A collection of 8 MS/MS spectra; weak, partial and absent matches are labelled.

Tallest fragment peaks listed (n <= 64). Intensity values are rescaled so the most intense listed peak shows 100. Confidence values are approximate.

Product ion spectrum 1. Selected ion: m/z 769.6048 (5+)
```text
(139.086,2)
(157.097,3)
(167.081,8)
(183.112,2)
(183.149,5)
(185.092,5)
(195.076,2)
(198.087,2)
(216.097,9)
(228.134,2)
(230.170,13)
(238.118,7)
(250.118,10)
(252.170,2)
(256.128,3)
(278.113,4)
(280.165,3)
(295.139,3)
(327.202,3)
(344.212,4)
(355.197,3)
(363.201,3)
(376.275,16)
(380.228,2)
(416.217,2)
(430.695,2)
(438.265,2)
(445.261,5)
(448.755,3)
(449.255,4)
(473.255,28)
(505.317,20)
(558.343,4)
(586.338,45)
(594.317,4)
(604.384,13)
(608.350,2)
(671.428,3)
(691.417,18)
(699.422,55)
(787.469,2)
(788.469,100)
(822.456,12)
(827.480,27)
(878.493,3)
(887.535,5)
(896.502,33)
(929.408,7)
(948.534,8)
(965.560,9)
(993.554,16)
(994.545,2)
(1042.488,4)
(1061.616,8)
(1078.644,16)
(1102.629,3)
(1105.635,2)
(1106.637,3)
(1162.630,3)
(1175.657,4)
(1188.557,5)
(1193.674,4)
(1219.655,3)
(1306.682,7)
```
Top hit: [TMT6plex]-AHSS[Phospho]PASLQLGAVSPGTLTPTGVVSGPAATPTAQHLR
Probability correct: 65%
Lower-ranked matches: [TMT6plex]-AHS[Phospho]SPASLQLGAVSPGTLTPTGVVSGPAATPTAQHLR 20%
Positional isomers that this scan does not fully resolve.
Peak identities, assuming the first:
363.20 → y6^2+
822.46 → y7
994.55 → y9
1162.63 → y11
1219.66 → y12
1306.68 → y13
438.27 → b2
430.70 → b6^2+
1188.56 → b9
594.32 → b4-H3PO4
929.41 → b7-H2O
1042.49 → b8-H2O
230.17 → tag ion

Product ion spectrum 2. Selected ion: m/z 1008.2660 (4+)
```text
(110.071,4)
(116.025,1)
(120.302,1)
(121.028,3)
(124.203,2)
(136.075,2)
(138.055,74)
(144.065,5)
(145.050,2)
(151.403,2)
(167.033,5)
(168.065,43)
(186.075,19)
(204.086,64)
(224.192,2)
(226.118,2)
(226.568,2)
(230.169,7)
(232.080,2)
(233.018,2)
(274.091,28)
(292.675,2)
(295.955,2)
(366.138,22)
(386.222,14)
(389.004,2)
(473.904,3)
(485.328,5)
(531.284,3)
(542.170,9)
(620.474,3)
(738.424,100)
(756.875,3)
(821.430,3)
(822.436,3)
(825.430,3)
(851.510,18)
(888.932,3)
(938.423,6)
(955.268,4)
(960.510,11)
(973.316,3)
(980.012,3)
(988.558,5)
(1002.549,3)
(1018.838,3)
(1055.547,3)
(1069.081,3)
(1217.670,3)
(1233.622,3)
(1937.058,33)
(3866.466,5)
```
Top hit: [TMT6plex]-SS[Phospho]PQLDPLRK[TMT6plex]S[Phospho]PTMEQAVQTASAHLPAPAAVGR
Probability correct: 30%
Lower-ranked matches: [TMT6plex]-S[Phospho]SPQLDPLRK[TMT6plex]S[Phospho]PTMEQAVQTASAHLPAPAAVGR 10%; [TMT6plex]-SS[Phospho]PQLDPLRK[TMT6plex]SPTMEQAVQT[Phospho]ASAHLPAPAAVGR 10%; [TMT6plex]-SS[Phospho]PQLDPLRK[TMT6plex]SPT[Phospho]MEQAVQTASAHLPAPAAVGR 5%
Positional isomers that this scan does not fully resolve.
Peak identities, assuming the first:
738.42 → y8
851.51 → y9
988.56 → y10
1217.67 → y13
386.22 → b2-H3PO4
822.44 → b10-NH3^2+
110.07 → H immonium
230.17 → tag ion

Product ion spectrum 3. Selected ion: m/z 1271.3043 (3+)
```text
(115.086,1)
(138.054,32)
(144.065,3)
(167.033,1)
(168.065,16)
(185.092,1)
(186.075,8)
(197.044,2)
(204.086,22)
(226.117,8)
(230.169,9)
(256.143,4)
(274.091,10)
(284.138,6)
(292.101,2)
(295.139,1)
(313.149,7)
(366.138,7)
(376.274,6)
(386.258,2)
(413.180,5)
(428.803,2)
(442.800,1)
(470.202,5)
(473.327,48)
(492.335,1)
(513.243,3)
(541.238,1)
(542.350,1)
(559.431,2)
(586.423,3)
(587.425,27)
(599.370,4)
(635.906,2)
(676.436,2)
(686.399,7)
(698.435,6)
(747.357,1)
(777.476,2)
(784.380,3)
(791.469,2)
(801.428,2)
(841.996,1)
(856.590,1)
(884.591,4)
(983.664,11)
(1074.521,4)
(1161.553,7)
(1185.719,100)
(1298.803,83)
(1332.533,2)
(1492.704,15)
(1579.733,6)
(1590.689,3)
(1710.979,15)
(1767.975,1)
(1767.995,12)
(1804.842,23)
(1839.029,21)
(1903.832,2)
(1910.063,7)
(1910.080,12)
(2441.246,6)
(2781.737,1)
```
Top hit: [TMT6plex]-K[TMT6plex]PSLVSDLPWEGAAPQSPSFSGSEDSGS[Phospho]PK[TMT6plex]
Probability correct: 95%
Peak identities:
376.27 → y1
473.33 → y2
784.38 → y5
1590.69 → y13
587.43 → b1
386.26 → b3^2+
884.59 → b4
442.80 → b4^2+
983.66 → b5
492.34 → b5^2+
1185.72 → b7
1298.80 → b8
698.44 → b9^2+
791.47 → b10^2+
1710.98 → b11
1768.00 → b12
1839.03 → b13
1910.08 → b14
542.35 → y3-H3PO4
599.37 → y4-H3PO4
686.40 → y5-H3PO4
801.43 → y6-H3PO4
1074.52 → y9-H3PO4
1161.55 → y10-H3PO4
1492.70 → y13-H3PO4
1579.73 → y14-H3PO4
1804.84 → y16-H3PO4
559.43 → a1
185.09 → internal PS
226.12 → internal PQ
256.14 → internal PW-CO
284.14 → internal PW
295.14 → internal PQS-H2O
313.15 → internal PQS
413.18 → internal PWE
470.20 → internal PWEG
541.24 → internal PWEGA
230.17 → tag ion

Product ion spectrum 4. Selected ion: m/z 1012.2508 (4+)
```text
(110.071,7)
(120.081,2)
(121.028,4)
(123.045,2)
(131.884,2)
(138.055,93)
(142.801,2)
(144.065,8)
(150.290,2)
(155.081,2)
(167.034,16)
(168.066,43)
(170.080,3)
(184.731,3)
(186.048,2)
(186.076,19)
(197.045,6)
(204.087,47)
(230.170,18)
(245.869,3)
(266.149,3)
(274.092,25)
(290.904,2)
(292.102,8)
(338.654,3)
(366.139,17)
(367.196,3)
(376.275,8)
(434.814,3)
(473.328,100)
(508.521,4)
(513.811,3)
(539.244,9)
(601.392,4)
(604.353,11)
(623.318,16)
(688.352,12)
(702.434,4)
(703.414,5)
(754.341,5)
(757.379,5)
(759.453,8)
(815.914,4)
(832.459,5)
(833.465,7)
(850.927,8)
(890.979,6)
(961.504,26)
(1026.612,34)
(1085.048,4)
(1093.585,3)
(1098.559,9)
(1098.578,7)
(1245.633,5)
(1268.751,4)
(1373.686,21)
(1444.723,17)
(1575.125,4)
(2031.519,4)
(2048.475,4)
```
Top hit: [TMT6plex]-TSSVVEEHFQASVS[Phospho]PTEAAPPATGDQSPGLGTQPK[TMT6plex]
Probability correct: 40%
Lower-ranked matches: [TMT6plex]-TSSVVEEHFQASVSPTEAAPPATGDQS[Phospho]PGLGTQPK[TMT6plex] 20%; [TMT6plex]-TSSVVEEHFQAS[Phospho]VSPTEAAPPATGDQSPGLGTQPK[TMT6plex] 20%; [TMT6plex]-TSSVVEEHFQASVSPT[Phospho]EAAPPATGDQSPGLGTQPK[TMT6plex] 5%
Positional isomers that this scan does not fully resolve.
Peak identities, assuming the first:
376.28 → y1
473.33 → y2
601.39 → y3
702.43 → y4
759.45 → y5
1026.61 → y8
513.81 → y8^2+
604.35 → b4
703.41 → b5
832.46 → b6
961.50 → b7
1098.56 → b8
1245.63 → b9
623.32 → b9^2+
1373.69 → b10
1444.72 → b11
815.91 → b13^2+
757.38 → b12-H2O^2+
155.08 → internal PG
266.15 → internal APP
367.20 → internal PPAT
539.24 → internal PPATGD
110.07 → H immonium
120.08 → F immonium
230.17 → tag ion

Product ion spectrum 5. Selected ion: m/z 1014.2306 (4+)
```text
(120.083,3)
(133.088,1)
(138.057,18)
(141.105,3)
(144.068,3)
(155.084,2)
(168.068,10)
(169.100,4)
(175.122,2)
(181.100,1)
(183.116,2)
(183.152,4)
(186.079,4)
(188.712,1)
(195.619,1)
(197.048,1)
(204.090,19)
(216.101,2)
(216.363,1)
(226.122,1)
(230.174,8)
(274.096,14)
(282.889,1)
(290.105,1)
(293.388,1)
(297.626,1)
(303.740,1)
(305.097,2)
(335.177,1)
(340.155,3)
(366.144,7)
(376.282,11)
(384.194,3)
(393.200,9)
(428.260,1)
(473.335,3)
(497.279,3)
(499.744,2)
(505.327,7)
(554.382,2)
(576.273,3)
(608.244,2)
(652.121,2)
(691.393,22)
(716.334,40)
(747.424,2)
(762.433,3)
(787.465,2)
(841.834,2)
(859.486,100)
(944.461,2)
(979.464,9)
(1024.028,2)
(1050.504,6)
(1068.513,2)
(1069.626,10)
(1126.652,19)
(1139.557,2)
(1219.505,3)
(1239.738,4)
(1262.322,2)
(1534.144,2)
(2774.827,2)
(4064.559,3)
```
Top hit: [TMT6plex]-C[Carbamidomethyl]GEAS[Phospho]PPSAAC[Carbamidomethyl]GS[Phospho]PASQLVATPSLELGPIPAGEEK[TMT6plex]
Probability correct: 35%
Lower-ranked matches: [TMT6plex]-C[Carbamidomethyl]GEAS[Phospho]PPSAAC[Carbamidomethyl]GSPASQLVAT[Phospho]PSLELGPIPAGEEK[TMT6plex] 30%; [TMT6plex]-C[Carbamidomethyl]GEAS[Phospho]PPSAAC[Carbamidomethyl]GSPAS[Phospho]QLVATPSLELGPIPAGEEK[TMT6plex] 10%; [TMT6plex]-C[Carbamidomethyl]GEAS[Phospho]PPSAAC[Carbamidomethyl]GSPASQLVATPS[Phospho]LELGPIPAGEEK[TMT6plex] 10%
Positional isomers that this scan does not fully resolve.
Peak identities, assuming the first:
376.28 → y1
505.33 → y2
691.39 → y4
762.43 → y5
859.49 → y6
1069.63 → y8
1126.65 → y9
1239.74 → y10
576.27 → b3
716.33 → b5-H3PO4
1068.51 → b9-H3PO4
1139.56 → b10-H3PO4
141.11 → internal PA-CO
155.08 → internal GP
169.10 → internal PA
216.10 → internal SQ
226.12 → internal PAG
384.19 → internal PASQ
428.26 → internal SQLV
497.28 → internal PASQL
230.17 → tag ion

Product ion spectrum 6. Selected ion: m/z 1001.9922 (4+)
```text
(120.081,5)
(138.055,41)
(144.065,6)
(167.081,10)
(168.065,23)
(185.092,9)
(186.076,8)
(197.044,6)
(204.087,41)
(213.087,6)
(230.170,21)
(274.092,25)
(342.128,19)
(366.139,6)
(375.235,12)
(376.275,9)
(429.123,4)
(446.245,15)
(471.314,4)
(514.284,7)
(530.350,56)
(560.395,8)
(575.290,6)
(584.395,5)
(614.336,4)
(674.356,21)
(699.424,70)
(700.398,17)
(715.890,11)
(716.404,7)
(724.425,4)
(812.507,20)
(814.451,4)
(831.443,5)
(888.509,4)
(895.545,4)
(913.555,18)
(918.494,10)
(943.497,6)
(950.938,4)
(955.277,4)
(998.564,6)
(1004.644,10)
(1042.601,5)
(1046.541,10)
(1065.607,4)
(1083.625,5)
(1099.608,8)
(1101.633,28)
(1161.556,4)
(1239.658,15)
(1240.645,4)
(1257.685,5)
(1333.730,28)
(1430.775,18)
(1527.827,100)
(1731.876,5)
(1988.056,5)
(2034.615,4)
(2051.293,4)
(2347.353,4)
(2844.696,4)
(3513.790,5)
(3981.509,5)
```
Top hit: [TMT6plex]-IGALDLTTSSS[Phospho]PTTTTQSPAAS[Phospho]PPPHTGQIPLDLSR
Probability correct: 40%
Lower-ranked matches: [TMT6plex]-IGALDLTTSSSPTTTTQS[Phospho]PAAS[Phospho]PPPHTGQIPLDLSR 25%
Positional isomers that this scan does not fully resolve.
Peak identities, assuming the first:
375.24 → y3
700.40 → y6
998.56 → y9
1099.61 → y10
1333.73 → y12
1430.78 → y13
715.89 → y13^2+
1527.83 → y14
471.31 → b3
584.40 → b4
699.42 → b5
812.51 → b6
913.56 → b7
1101.63 → b9
918.49 → y18-H3PO4^2+
895.55 → b7-H2O
1083.63 → b9-H2O
1257.69 → b11-H3PO4
167.08 → internal SP-H2O
185.09 → internal SP
230.17 → tag ion

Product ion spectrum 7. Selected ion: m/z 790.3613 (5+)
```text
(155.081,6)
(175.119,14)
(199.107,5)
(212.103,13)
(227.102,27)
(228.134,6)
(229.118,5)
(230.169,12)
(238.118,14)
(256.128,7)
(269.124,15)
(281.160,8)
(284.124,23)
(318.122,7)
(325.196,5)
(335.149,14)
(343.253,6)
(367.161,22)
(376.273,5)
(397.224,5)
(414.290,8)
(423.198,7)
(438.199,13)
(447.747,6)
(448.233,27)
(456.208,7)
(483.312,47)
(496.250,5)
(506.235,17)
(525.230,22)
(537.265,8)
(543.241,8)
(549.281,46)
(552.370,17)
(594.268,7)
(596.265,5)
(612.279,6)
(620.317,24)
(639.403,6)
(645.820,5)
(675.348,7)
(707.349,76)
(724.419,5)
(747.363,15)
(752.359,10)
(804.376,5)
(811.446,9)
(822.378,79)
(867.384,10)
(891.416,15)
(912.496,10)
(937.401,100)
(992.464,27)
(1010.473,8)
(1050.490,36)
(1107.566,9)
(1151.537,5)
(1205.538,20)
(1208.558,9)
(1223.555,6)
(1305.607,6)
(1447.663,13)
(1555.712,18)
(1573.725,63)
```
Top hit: [TMT6plex]-LAS[Phospho]PSGSTSS[Phospho]GLEVVAPEGTSAPGGGPGTLDDSATIC[Carbamidomethyl]R
Probability correct: 50%
Lower-ranked matches: [TMT6plex]-LAS[Phospho]PSGSTS[Phospho]SGLEVVAPEGTSAPGGGPGTLDDSATIC[Carbamidomethyl]R 40%
Positional isomers that this scan does not fully resolve.
Peak identities, assuming the first:
175.12 → y1
335.15 → y2
448.23 → y3
549.28 → y4
620.32 → y5
707.35 → y6
822.38 → y7
937.40 → y8
1050.49 → y9
1151.54 → y10
1208.56 → y11
1305.61 → y12
1573.73 → y16
343.25 → b1
414.29 → b2
1010.47 → b8
318.12 → y2-NH3
596.27 → y11-NH3^2+
1555.71 → y16-H2O
483.31 → b3-H3PO4
747.36 → b5-H2O
724.42 → b6-H3PO4
804.38 → b6-H2O
811.45 → b7-H3PO4
891.42 → b7-H2O
912.50 → b8-H3PO4
992.46 → b8-H2O
1223.56 → b11-H3PO4
155.08 → internal PG
199.11 → internal PE-CO
212.10 → internal PGG
227.10 → internal PE
229.12 → internal EV
238.12 → internal SAP-H2O
256.13 → internal SAP
269.12 → internal PGGG
284.12 → internal PEG
423.20 → internal PGGGPG
543.24 → internal PEGTSA
230.17 → tag ion

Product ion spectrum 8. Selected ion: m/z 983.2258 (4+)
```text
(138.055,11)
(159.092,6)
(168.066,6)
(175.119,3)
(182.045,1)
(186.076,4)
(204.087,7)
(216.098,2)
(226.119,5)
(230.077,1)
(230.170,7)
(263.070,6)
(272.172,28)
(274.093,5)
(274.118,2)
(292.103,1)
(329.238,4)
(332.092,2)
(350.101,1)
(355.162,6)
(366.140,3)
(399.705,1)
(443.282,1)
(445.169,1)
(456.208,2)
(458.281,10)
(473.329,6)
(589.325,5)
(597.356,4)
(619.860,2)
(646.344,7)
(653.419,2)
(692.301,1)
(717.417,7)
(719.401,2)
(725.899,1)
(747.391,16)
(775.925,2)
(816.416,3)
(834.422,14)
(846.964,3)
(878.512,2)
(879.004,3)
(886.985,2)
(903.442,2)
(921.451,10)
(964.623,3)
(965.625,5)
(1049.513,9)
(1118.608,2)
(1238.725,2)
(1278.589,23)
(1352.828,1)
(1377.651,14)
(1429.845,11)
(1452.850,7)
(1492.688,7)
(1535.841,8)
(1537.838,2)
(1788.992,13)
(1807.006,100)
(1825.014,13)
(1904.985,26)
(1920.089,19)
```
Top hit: [TMT6plex]-VEMGTSSQNDVDM[Oxidation]SWIPQETLNQINK[TMT6plex]AS[Phospho]PR
Probability correct: 99%
Peak identities:
175.12 → y1
272.17 → y2
775.93 → y11^2+
1904.99 → y14
329.24 → b1
458.28 → b2
589.33 → b3
646.34 → b4
747.39 → b5
834.42 → b6
921.45 → b7
1049.51 → b8
1278.59 → b10
1377.65 → b11
1492.69 → b12
1238.73 → y9-H3PO4
619.86 → y9-H3PO4^2+
1452.85 → y11-H3PO4
1807.01 → y14-H3PO4
1920.09 → y15-H3PO4
816.42 → b6-H2O
903.44 → b7-H2O
719.40 → a5
216.10 → internal SQ
226.12 → internal PQ
230.08 → internal ND
263.07 → internal DM[Oxidation]
274.12 → internal SW
332.09 → internal DM[Oxidation]S-H2O
350.10 → internal DM[Oxidation]S
355.16 → internal PQE
445.17 → internal SQND
456.21 → internal PQET
159.09 → W immonium
230.17 → tag ion

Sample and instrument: Organism of origin: Homo sapiens. The digest was prepared with trypsin. Acquired on Q Exactive. Peaks come from MaxQuant's processed lists, in which most multiply charged fragments are given as 1+.